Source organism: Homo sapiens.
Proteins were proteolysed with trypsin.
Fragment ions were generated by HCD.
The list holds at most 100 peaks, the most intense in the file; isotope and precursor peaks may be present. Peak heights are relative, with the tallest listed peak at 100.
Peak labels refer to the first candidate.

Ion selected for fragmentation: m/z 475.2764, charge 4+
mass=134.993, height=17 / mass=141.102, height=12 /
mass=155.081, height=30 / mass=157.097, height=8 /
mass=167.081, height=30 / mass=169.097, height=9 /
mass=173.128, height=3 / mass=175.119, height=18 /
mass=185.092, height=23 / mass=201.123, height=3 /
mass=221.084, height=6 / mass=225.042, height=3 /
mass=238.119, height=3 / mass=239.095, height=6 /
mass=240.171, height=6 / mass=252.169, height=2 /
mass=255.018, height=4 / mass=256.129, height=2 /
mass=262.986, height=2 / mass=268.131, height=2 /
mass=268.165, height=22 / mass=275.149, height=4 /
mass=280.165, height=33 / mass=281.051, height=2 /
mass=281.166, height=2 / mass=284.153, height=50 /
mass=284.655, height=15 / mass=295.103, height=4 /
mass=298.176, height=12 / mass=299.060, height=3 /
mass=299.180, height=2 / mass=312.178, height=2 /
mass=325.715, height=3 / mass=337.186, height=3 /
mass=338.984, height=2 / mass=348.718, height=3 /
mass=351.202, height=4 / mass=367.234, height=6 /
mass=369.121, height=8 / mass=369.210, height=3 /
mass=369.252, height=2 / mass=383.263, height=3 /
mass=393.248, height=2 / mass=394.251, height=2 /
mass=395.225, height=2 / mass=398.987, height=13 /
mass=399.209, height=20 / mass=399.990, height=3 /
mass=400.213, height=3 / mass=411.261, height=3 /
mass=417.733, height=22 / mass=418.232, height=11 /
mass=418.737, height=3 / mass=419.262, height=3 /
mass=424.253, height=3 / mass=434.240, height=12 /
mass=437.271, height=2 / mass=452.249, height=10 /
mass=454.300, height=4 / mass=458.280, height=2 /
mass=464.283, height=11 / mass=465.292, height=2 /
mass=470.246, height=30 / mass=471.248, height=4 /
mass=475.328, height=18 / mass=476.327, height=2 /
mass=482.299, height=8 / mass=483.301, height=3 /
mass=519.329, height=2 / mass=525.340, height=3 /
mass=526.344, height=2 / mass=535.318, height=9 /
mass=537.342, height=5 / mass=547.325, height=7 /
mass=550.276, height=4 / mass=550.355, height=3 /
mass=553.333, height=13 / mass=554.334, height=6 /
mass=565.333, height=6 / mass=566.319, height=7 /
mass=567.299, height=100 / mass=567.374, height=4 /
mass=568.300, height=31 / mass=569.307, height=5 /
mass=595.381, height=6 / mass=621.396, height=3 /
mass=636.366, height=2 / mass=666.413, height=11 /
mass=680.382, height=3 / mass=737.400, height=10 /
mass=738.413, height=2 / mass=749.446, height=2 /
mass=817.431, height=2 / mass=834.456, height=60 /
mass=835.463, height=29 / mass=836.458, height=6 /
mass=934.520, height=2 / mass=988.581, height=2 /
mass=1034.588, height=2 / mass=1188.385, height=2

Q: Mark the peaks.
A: 141.102 (a(2)), 155.081 (int PG), 157.097 (int PS-28), 167.081 (int PS-18), 169.097 (b(2)), 173.128 (int SL-28), 175.119 (y(1)), 185.092 (int PS), 201.123 (int SL), 238.119 (b(3)-18), 256.129 (b(3)), 268.165 (int LPG), 275.149 (y(5)-18^2), 280.165 (int PSL-18), 281.166 (int PSL-18 M+1), 284.153 (y(5)^2), 284.655 (y(5)^2 M+1), 298.176 (int PSL), 299.180 (int PSL M+1), 312.178 (y(2)), 351.202 (b(4)-18), 369.210 (b(4)), 399.209 (y(3)), 400.213 (y(3) M+1), 411.261 (int PSLL), 417.733 (y(8)^2), 418.232 (y(8)^2 M+1), 418.737 (y(8)^2 M+2), 452.249 (int PSLPG), 454.300 (a(5)), 464.283 (b(5)-18), 470.246 (y(4)), 471.248 (y(4) M+1), 482.299 (b(5)), 483.301 (b(5) M+1), 525.340 (a(6)), 535.318 (b(6)-18), 550.276 (y(5)-17), 553.333 (b(6)), 554.334 (b(6) M+1), 565.333 (int PSLPGL), 566.319 (y(11)^2), 567.299 (y(5)), 568.300 (y(5) M+1), 569.307 (y(5) M+2), 595.381 (int PSLLAL), 666.413 (b(7)), 680.382 (y(6)), 737.400 (y(7)), 749.446 (b(8)-18), 817.431 (y(8)-17), 834.456 (y(8)), 835.463 (y(8) M+1)

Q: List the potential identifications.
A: APSLLALTPSLPGLPASHR
Est. probability: 0.99

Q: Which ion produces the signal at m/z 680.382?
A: The identity of the m/z 680.382 peak is y(6): the last 6 residues (LPASHR), charge 1+.

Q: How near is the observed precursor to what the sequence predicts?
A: Error in ppm: -1.1 (calculated m/z 475.2769).

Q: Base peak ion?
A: Peak at m/z 567.299, assigned y(5): the last 5 residues (PASHR), charge 1+.